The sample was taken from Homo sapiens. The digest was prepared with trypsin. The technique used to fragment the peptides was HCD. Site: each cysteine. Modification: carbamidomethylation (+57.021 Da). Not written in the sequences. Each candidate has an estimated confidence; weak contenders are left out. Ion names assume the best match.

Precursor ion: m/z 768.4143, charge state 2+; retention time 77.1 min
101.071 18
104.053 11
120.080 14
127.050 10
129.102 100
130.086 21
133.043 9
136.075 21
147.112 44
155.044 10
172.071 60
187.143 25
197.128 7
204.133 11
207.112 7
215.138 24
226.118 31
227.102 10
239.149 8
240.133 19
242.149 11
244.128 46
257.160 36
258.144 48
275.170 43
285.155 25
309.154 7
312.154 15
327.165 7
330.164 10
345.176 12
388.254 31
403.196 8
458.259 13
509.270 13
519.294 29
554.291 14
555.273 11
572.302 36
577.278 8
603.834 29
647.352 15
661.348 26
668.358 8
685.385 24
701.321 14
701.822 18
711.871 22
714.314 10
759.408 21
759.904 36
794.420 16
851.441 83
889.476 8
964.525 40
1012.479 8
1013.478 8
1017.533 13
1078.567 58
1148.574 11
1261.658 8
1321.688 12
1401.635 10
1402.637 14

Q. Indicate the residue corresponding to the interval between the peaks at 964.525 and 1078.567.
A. Difference 114.042, in line with asparagine (N) (residue mass 114.043).

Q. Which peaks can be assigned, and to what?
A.
129.102 → y1-H2O
851.441 → y7
1078.567 → y9
258.144 → y2-NH3
244.128 → internal DK
147.112 → y1
275.170 → y2
964.525 → y8
572.302 → b5
759.904 → prec-NH3(2+)
257.160 → y2-H2O
388.254 → y3
519.294 → y4
603.834 → y10(2+)
661.348 → y11(2+)
187.143 → a2
685.385 → b6
215.138 → b2
711.871 → y12(2+)
130.086 → y1-NH3
759.408 → prec-H2O(2+)
101.071 → Imm-Q
794.420 → y6
647.352 → y5
312.154 → b3-H2O
120.080 → Imm-F
554.291 → b5-H2O
509.270 → b9(2+)
1017.533 → b9
458.259 → b4
1321.688 → y11
345.176 → internal TDK
242.149 → internal LQ
1148.574 → b10
104.053 → Imm-M
555.273 → b5-NH3
330.164 → b3
889.476 → b8
1261.658 → b11
668.358 → b6-NH3
327.165 → internal TDK-H2O
197.128 → b2-H2O

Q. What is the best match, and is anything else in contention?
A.
  LTDKNLGFQMLQK (0.99)
Likely interfering peptide: GNLYSFGCPEYGQLGHNSDGK, charge 3, m/z 767.34; its peaks: b2 172.071, y2 204.133, b3 285.155, y7 714.314, y10 1012.479, y13 1401.635